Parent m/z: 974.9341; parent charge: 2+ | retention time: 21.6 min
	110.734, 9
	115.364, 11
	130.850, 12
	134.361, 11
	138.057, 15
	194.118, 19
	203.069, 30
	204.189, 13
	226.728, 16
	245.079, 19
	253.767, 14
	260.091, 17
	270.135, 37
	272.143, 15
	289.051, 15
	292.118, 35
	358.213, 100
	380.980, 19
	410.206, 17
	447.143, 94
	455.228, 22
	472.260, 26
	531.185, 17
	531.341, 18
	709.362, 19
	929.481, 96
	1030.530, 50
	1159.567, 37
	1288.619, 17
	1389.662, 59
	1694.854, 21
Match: SDEDITEETPADDKVER, good, 90%
Calculated monoisotopic mass: 1947.8545 Da
Matched intensity: 45%
Protein match: 26S proteasome non-ATPase regulatory subunit 1 (Rpn2, Q9V3P6)
Residues: 305-321
Taxon: Drosophila melanogaster
Order not shown by the fragments: S1-D2, E3-D4, P10-R17
Peaks accounted for:
	110.734, 9 <n/a>
	115.364, 11 <n/a>
	130.850, 12 <n/a>
	134.361, 11 <n/a>
	138.057, 15 <n/a>
	194.118, 19 <n/a>
	203.069, 30 <b2>
	204.189, 13 <n/a>
	226.728, 16 <n/a>
	245.079, 19 <DE internal>
	253.767, 14 <n/a>
	260.091, 17 <n/a>
	270.135, 37 <n/a>
	272.143, 15 <n/a>
	289.051, 15 <n/a>
	292.118, 35 <n/a>
	358.213, 100 <n/a>
	380.980, 19 <n/a>
	410.206, 17 <n/a>
	447.143, 94 <b4>
	455.228, 22 <n/a>
	472.260, 26 <n/a>
	531.185, 17 <n/a>
	531.341, 18 <n/a>
	709.362, 19 <n/a>
	929.481, 96 <y8>
	1030.530, 50 <y9>
	1159.567, 37 <y10>
	1288.619, 17 <y11>
	1389.662, 59 <y12>
	1694.854, 21 <n/a>

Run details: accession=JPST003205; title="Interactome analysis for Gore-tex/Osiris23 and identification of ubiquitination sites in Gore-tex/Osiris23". This sample is of Drosophila melanogaster origin. The study asks how the ER protein Gore-tex/Osiris23 (Gox) drives nanopore formation in Drosophila olfactory hair cuticle through ER-phagy and endocytosis. Affinity purification mass spectrometry of tagged Gox expressed in S2 cells was used to find interacting proteins, and a PTM analysis mapped Gox ubiquitination sites. Digestion: trypsin.